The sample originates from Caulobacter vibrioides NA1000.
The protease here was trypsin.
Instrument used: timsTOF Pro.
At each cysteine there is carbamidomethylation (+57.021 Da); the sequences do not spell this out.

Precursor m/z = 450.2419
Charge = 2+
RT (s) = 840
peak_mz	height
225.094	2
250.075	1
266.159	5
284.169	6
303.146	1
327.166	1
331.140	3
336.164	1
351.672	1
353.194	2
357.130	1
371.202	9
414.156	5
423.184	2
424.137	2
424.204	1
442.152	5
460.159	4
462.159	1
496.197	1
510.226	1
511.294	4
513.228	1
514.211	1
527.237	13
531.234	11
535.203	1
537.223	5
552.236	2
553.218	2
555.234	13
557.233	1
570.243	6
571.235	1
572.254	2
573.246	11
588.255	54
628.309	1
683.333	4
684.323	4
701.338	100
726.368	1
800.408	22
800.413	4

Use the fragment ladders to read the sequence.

In neutral form, the 2+ precursor at m/z 450.2419 has a mass of 898.469 Da.

Stepping through the y ions from the C-terminus, beginning from water plus a proton (19.018):
y2 284.169: +265.151 = a gap consistent with H + K
y3 371.202: +87.033 = S
y4 531.234: +160.032 = C(+57.02)
y5 588.255: +57.021 = G
y6 701.338: +113.083 = L/I
y7 800.408: +99.070 = V
Last y -> MH+ (whole peptide): 99.07 = V

That gives VVLGCS<gap 265.151>; these steps do not settle the rest. I and L are not distinguished.

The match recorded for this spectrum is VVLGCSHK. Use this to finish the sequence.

265.151: HK, 265.154 by calculation
Whole peptide: calculated 898.469 Da, measured 898.469.

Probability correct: 99%
Peak identities: 266.159 [y2-H2O]; 284.169 [y2]; 331.140 [int LGC]; 353.194 [y3-H2O]; 371.202 [y3]; 442.152 [int GCSH]; 513.228 [y4-H2O]; 514.211 [y4-NH3]; 531.234 [y4]; 570.243 [y5-H2O]; 588.255 [y5]; 683.333 [y6-H2O]; 701.338 [y6]; 800.408 [y7]